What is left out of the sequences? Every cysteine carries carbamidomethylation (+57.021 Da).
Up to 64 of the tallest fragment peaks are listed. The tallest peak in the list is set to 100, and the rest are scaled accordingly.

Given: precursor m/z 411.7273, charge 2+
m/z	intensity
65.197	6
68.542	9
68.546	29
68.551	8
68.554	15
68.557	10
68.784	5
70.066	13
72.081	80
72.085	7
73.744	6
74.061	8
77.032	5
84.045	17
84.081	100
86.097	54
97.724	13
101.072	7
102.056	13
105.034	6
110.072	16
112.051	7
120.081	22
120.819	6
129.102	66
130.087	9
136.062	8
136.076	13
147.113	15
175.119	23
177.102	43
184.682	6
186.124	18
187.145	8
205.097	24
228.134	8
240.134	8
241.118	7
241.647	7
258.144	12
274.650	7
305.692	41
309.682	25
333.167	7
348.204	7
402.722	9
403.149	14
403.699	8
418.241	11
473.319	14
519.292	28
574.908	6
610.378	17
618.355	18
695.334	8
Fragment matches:
- imm(V), 72.08
- imm(T), 74.06
- imm(K-NH3), 84.08
- imm(F), 120.08
- y1, 175.12
- a2, 177.10
- b2, 205.10
- y5^2, 309.68
- precursor-H2O^2, 402.72
- y3, 418.24
- y4, 519.29
- y5, 618.36
Proposed peptide: GFVTKDR
Match confidence: 0.95
Mods: none
Calculated monoisotopic mass: 821.4396 Da
Precursor error: +0.6 ppm
Intensity explained: 41%
Bonds covered: 4 of 6
Measured neutral mass: 821.440 Da

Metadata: This one is from Staphylococcus aureus. Recorded for this sample: material: cytoplasmic proteins; method: label-free nanoLC-MS/MS. Proteins were digested with trypsin.